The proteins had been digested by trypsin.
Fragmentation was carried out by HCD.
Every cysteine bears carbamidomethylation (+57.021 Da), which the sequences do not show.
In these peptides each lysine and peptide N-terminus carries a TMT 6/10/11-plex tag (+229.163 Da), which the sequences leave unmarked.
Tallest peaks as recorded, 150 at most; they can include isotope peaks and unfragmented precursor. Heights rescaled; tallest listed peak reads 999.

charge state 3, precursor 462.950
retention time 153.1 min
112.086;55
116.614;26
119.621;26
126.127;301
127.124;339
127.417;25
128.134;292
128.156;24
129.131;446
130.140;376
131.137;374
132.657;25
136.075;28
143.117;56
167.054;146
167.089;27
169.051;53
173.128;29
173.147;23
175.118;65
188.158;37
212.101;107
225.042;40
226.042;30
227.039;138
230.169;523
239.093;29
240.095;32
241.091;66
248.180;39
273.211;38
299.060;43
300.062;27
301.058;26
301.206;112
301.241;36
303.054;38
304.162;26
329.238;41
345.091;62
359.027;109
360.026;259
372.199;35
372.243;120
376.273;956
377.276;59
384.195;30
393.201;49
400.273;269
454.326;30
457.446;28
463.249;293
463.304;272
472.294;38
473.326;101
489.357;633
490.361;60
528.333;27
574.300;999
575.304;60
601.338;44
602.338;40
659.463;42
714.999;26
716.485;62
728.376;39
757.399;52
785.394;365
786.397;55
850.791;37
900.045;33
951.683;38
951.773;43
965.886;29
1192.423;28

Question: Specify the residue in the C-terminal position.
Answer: Lysine, written K.

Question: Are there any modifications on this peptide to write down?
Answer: No reportable modification.

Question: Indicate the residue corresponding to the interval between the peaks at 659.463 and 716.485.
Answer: Delta = 57.022; match: glycine (G) (residue mass 57.021).

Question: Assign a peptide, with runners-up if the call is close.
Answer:
* AASDPGGLLK - secure, 99%

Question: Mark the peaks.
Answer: 376.273 is y1+, 489.357 is y2+, 659.463 is y4+, 716.485 is y5+, 301.206 is b1+, 372.243 is b2+, 574.300 is b4+, 728.376 is b6+, 785.394 is b7+, 273.211 is a1+, 757.399 is a7+, 212.101 is int PGG, 230.169 is tag ion, 126.127 is tag reporter, 127.124 is tag reporter, 128.134 is tag reporter, 129.131 is tag reporter, 130.140 is tag reporter, 131.137 is tag reporter, 377.276 is y1+ isotope, 490.361 is y2+ isotope, 575.304 is b4+ isotope, 786.397 is b7+ isotope